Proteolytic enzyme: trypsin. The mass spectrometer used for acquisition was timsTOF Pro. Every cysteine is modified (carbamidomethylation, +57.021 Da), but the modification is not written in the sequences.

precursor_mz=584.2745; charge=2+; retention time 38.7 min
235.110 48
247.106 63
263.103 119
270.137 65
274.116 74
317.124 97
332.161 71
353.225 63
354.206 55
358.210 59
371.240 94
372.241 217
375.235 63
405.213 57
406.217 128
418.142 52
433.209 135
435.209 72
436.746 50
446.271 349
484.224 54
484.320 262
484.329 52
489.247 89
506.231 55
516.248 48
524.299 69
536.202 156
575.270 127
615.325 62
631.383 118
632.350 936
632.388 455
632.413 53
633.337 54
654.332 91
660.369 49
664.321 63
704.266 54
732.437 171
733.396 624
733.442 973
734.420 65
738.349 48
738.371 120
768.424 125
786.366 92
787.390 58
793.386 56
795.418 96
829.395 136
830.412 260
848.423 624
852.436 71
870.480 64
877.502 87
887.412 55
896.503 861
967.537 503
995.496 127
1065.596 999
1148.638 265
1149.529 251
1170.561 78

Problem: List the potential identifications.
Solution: GDFDTWASLR, firm, 99%

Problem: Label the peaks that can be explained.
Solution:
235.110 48 n/a
247.106 63 n/a
263.103 119 n/a
270.137 65 n/a
274.116 74 n/a
317.124 97 n/a
332.161 71 n/a
353.225 63 n/a
354.206 55 n/a
358.210 59 y3-NH3
371.240 94 n/a
372.241 217 n/a
375.235 63 y3
405.213 57 n/a
406.217 128 n/a
418.142 52 n/a
433.209 135 n/a
435.209 72 n/a
436.746 50 n/a
446.271 349 y4
484.224 54 n/a
484.320 262 n/a
484.329 52 n/a
489.247 89 y8-H2O^2
506.231 55 n/a
516.248 48 n/a
524.299 69 n/a
536.202 156 b5
575.270 127 p-H2O^2
615.325 62 y5-NH3
631.383 118 n/a
632.350 936 y5
632.388 455 n/a
632.413 53 n/a
633.337 54 n/a
654.332 91 n/a
660.369 49 n/a
664.321 63 n/a
704.266 54 b6-H2O
732.437 171 n/a
733.396 624 y6
733.442 973 n/a
734.420 65 n/a
738.349 48 n/a
738.371 120 n/a
768.424 125 n/a
786.366 92 n/a
787.390 58 n/a
793.386 56 n/a
795.418 96 n/a
829.395 136 n/a
830.412 260 y7-H2O
848.423 624 y7
852.436 71 n/a
870.480 64 n/a
877.502 87 n/a
887.412 55 n/a
896.503 861 n/a
967.537 503 n/a
995.496 127 y8
1065.596 999 n/a
1148.638 265 n/a
1149.529 251 n/a
1170.561 78 n/a
Probably mixed in: TPAYTFIPVR, 2+, precursor 582.82. Ions: 371.240 [y3], 433.209 [b4], 484.320 [y4], 732.437 [y6]